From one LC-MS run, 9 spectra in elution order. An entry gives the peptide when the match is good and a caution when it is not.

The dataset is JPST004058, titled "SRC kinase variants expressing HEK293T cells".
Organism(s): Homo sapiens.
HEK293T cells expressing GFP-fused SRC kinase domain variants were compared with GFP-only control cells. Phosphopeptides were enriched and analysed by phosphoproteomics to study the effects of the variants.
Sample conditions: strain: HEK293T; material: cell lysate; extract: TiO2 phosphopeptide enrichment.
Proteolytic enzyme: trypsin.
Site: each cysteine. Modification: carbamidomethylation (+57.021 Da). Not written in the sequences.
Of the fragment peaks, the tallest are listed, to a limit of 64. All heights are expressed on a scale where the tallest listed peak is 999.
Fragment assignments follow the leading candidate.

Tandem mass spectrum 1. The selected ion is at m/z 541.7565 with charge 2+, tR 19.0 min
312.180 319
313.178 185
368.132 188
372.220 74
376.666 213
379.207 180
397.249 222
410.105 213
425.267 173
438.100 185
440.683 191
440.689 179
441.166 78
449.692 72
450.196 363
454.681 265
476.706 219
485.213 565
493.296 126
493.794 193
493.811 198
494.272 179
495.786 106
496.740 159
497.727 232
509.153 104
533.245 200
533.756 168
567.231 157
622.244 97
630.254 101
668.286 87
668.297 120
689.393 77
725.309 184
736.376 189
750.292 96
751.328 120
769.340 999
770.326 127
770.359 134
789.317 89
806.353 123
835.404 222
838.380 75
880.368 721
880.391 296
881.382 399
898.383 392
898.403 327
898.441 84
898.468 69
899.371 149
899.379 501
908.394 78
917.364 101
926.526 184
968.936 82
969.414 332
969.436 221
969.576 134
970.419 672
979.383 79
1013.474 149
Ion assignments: 312.180: y2 +HR | 425.267: y3 +L | 668.297: y4 +Y(ph) | 769.340: y5 +T | 898.383: y6 +E | 449.692: y6^2+ | 969.414: y7 +A | 485.213: y7^2+ | 908.394: b7 | 751.328: y5-H2O | 376.666: y5-NH3^2+ | 880.368: y6-H2O | 440.689: y6-H2O^2+ | 476.706: y7-NH3^2+ | 533.245: p-NH3^2+
Top candidate: LAETY(ph)LHR (99%)
Modifications: phosphorylation on Y5
Chemical formula: C45H72N13O16P
Backbone bonds with an ion: 7 of 7
From protein: Probable ATP-dependent RNA helicase DDX6 (DDX6, P26196)
Order taken from the database: none

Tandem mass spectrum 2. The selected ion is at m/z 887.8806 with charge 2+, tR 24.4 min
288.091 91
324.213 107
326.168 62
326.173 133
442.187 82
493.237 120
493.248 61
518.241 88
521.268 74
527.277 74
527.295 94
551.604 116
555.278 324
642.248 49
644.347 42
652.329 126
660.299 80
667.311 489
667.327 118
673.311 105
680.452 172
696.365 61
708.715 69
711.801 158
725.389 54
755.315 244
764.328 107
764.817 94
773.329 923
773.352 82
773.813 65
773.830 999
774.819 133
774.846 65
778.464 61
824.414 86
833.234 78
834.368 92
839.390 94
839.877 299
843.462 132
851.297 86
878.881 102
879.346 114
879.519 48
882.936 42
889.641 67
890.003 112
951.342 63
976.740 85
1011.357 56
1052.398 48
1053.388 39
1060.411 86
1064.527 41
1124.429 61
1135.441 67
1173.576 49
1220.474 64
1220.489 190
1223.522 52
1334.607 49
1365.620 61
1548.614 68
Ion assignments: 951.342: y7 | 1052.398: y8 +T | 1220.489: y10 +PA | 773.329: y13^2+ +PDL | 442.187: b4 | 555.278: b5 +L | 652.329: b6 +P | 824.414: b8 +AT | 764.328: y13-H2O^2+ | 764.817: y13-NH3^2+ | 878.881: p-H2O^2+ | 326.173: int. PDL | 773.830: y13^2+ 13C
Top candidate: TQPDLPATTY(ph)DSETR (85%); else anything else (15%)
Modifications: phosphorylation on Y10
Chemical formula: C71H112N19O32P
Backbone bonds with an ion: 6 of 14
From protein: E3 ubiquitin-protein ligase RFWD3 (RFWD3, Q6PCD5)
Order taken from the database: T1-Q2, P3-D4, T9-R15

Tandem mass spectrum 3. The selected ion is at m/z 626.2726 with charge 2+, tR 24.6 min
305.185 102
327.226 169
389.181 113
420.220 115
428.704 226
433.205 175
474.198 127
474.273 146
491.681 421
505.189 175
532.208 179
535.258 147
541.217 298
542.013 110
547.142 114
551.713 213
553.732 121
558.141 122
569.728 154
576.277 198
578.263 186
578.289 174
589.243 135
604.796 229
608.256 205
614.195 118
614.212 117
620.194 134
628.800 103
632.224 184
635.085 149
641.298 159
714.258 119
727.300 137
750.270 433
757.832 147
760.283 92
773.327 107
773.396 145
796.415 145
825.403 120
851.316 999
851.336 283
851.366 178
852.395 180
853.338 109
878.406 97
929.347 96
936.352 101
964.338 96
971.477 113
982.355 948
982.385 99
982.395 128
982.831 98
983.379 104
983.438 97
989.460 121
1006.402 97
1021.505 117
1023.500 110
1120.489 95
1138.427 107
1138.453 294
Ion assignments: 305.185: y3 +TGK | 750.270: y6 +Y(ph)SD | 851.316: y7 +T | 982.355: y8 +M | 491.681: y8^2+ | 541.217: y9^2+ +V | 1138.453: y10 +G | 569.728: y10^2+ | 964.338: y8-H2O | 532.208: y9-H2O^2+ | 727.300: b6-H2O | 929.347: b8-H2O | 547.142: int. TY(ph)SD
Top candidate: LGVMTY(ph)SDTGK (99%)
Modifications: phosphorylation on Y6
Chemical formula: C50H83N12O21PS
Backbone bonds with an ion: 6 of 10
From protein: ATP-dependent zinc metalloprotease YME1L1 (YME1L1, Q96TA2)
Order taken from the database: Y6-D8, T9-K11

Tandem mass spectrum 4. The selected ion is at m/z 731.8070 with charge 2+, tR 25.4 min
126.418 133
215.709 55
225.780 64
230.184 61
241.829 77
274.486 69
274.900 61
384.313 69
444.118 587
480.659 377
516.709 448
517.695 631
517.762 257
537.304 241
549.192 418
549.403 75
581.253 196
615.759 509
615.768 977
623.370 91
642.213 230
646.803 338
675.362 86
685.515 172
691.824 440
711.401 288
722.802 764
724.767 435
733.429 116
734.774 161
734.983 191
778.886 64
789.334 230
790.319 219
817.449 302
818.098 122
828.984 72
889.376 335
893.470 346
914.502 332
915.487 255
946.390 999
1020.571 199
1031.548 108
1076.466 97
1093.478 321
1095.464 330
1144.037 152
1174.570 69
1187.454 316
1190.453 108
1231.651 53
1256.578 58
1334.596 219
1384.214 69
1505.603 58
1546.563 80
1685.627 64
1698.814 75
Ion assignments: 889.376: y7 | 946.390: y8 +G | 1093.478: y9 +F | 615.759: y10^2+ +H | 1187.454: b10 | 722.802: p-H2O^2+ | 444.118: int. AY(ph)E | 642.213: int. PTAY(ph)E
Top candidate: TMHFGTPTAY(ph)EK (90%)
Modifications: phosphorylation on Y10
Chemical formula: C62H92N15O22PS
Backbone bonds with an ion: 5 of 11
From protein: Xaa-Pro aminopeptidase 1 (XPNPEP1, Q9NQW7)
Order taken from the database: T1-M2, T6-Y10, E11-K12

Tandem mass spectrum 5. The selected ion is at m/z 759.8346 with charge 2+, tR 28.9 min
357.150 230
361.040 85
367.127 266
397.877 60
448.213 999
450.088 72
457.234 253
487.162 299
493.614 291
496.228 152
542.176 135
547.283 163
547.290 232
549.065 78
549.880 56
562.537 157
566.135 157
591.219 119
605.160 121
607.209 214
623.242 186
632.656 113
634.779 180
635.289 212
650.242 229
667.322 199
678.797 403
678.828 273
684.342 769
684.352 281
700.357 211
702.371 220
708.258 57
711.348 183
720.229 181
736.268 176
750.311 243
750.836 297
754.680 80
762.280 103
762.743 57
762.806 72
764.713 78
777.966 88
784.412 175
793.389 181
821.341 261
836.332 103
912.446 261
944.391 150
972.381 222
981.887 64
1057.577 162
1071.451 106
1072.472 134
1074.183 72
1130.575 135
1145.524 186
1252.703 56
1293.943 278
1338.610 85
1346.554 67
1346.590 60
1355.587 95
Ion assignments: 448.213: y4 | 547.283: y5 +V | 684.342: y6 +H | 912.446: y8 +EV | 634.779: y10^2+ +LY(ph) | 1355.587: y11 +S | 607.209: b4 | 736.268: b5 +E | 972.381: b7 +VH | 1071.451: b8 +V | 667.322: y6-NH3 | 708.258: a5 | 944.391: a7 | 750.836: p-H2O^2+
Top candidate: YSLY(ph)EVHVSGER (99%)
Modifications: phosphorylation on Y4
Chemical formula: C64H96N17O24P
Backbone bonds with an ion: 7 of 11
From protein: Afadin (AFDN, P55196)
Order taken from the database: L3-Y4, S9-R12

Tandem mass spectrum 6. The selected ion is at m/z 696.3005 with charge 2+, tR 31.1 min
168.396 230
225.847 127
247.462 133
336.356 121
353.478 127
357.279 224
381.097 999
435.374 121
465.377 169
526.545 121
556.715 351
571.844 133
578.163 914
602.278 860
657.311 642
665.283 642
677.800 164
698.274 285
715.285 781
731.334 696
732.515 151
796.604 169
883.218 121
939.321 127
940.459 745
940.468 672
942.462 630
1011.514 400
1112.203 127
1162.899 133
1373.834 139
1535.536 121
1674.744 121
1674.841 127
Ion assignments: 602.278: y4 | 940.468: y7 +PLQ | 1011.514: y8 +A | 381.097: b2 +HY(ph)
Top candidate: HY(ph)APLQAY(ph)LR (90%)
Modifications: phosphorylation on Y2 and phosphorylation on Y8
Chemical formula: C58H88N16O20P2
Backbone bonds with an ion: 3 of 9
From protein: E1A-binding protein p400 (EP400, Q96L91)
Order taken from the database: H1-Y2, P4-Q6, A7-R10

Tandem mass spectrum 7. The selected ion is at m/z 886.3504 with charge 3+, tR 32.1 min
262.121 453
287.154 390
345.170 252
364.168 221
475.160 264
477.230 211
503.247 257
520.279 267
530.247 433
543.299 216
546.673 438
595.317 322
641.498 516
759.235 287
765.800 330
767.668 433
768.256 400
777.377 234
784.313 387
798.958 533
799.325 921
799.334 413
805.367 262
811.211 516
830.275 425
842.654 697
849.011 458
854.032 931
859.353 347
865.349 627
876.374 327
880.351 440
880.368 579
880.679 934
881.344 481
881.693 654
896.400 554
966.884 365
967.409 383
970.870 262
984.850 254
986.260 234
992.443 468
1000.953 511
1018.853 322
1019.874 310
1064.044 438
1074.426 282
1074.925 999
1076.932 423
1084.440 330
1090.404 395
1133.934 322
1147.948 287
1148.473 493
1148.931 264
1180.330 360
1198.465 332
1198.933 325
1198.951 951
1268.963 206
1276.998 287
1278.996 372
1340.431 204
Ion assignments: 595.317: y4 | 896.400: y7 +GED | 1074.426: y17^2+ | 1147.948: y18^2+ +M(ox) | 1198.465: y19^2+ +T | 262.121: b2 +NF | 880.351: p-H2O^3+ | 880.679: p-NH3^3+
Top candidate: NFTM(ox)DTESSVY(ph)NFEGEDYREK (75%); else NFTM(ox)DTESS(ph)VYNFEGEDYREK (5%); else anything else (20%)
From protein: SWI/SNF-related matrix-associated actin-dependent regulator of chromatin subfamily A member 5 (SMARCA5, O60264)

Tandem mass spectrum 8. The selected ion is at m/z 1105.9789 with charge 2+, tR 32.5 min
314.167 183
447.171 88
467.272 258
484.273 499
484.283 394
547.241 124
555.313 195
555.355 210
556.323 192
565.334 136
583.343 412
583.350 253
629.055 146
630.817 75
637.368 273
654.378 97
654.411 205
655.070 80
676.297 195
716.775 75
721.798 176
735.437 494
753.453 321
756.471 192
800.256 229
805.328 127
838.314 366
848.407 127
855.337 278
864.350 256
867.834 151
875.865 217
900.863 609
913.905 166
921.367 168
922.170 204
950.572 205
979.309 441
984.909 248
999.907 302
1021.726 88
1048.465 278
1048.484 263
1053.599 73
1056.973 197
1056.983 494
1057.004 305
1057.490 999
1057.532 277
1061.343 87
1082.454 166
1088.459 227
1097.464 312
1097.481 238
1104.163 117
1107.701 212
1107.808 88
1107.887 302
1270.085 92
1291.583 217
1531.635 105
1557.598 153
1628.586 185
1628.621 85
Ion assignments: 547.241: y4 | 676.297: y5 +E | 805.328: y6 +E | 1557.598: y12 | 1628.621: y13 +A | 864.350: y14^2+ +V | 984.909: y17^2+ +AVA | 314.167: b3 +ELA | 484.273: b5 +VA | 583.343: b6 +V | 654.378: b7 +A | 753.453: b8 +V | 1291.583: b12 | 855.337: y14-H2O^2+ | 565.334: b6-H2O | 735.437: b8-H2O | 1056.983: p-H3PO4^2+ | 1097.464: p-NH3^2+ | 1057.490: p-H3PO4^2+ 13C
Top candidate: ELAVAVAVS(ph)QENDEENEER (99%)
Modifications: phosphorylation on S9
Chemical formula: C86H140N25O41P
Backbone bonds with an ion: 10 of 18
From protein: Peptidylprolyl isomerase domain and WD repeat-containing protein 1 (PPWD1, Q96BP3)
Order taken from the database: E1-L2, V4-A5, S9-N12, N16-R19

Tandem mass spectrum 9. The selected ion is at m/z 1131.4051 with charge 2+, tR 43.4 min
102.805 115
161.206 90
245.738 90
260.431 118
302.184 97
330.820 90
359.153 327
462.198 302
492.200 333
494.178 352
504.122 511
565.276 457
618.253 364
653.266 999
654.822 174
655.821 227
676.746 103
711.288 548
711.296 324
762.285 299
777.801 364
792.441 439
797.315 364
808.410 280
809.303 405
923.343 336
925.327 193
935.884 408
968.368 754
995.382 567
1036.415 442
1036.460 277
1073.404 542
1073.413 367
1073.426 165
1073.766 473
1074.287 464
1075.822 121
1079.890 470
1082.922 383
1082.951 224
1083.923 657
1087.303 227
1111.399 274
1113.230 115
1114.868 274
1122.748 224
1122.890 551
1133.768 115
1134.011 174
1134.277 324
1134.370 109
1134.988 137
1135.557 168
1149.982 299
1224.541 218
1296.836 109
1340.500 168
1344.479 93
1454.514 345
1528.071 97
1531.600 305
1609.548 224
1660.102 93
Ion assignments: 565.276: y4 | 923.343: y6 +DY(ph) | 1036.415: y7 +L | 1609.548: y12 | 359.153: b4 | 653.266: b6 +MY | 797.315: b8 +GS | 1111.399: b10 +S(ph)F | 1454.514: b13 +DLD | 1122.890: p-NH3^2+
Top candidate: SAAEMYGSS(ph)FDLDY(ph)DFQR (50%); else SAAEMYGS(ph)SFDLDY(ph)DFQR (20%); else SAAEMY(ph)GSSFDLDY(ph)DFQR (20%)
From protein: Isoform C1 of Heterogeneous nuclear ribonucleoproteins C1/C2 (HNRNPC, P07910-2)